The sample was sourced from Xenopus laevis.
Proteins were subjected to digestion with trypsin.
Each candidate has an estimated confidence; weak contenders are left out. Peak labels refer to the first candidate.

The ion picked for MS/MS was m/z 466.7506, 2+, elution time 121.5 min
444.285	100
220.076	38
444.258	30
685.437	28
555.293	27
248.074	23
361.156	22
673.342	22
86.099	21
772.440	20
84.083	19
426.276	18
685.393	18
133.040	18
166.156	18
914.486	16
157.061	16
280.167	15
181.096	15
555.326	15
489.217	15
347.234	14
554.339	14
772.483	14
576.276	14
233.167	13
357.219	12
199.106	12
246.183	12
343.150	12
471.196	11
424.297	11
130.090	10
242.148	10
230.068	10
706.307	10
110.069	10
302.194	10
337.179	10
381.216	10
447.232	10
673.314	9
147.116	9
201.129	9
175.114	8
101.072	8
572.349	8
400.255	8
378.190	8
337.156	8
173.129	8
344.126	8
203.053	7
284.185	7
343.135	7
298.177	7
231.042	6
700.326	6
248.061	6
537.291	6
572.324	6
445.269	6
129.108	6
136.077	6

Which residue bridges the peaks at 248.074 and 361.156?
The spacing of 113.082 matches leucine or isoleucine (L/I), whose residue mass is 113.084.

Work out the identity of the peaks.
444.285 -> y4 | 220.076 -> a2 | 685.437 -> y6 | 248.074 -> b2 | 361.156 -> b3 | 86.099 -> imm L/I | 84.083 -> imm K-NH3 | 426.276 -> y4-H2O | 133.040 -> a1 | 280.167 -> int PTV-H2O | 555.326 -> y5-NH3 | 489.217 -> b4 | 347.234 -> y3 | 554.339 -> y5-H2O | 772.483 -> y7 | 246.183 -> y2 | 343.150 -> b3-H2O | 471.196 -> b4-H2O | 130.090 -> y1-NH3 | 242.148 -> int LQ | 230.068 -> b2-H2O | 147.116 -> y1 | 201.129 -> int SL | 101.072 -> imm Q | 572.349 -> y5 | 173.129 -> int SL-CO | 298.177 -> int PTV

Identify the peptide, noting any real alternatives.
C[Carbamidomethyl]SLQPTVK
How sure: high

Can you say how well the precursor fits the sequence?
Calc. m/z 466.7471, error +7.4 ppm.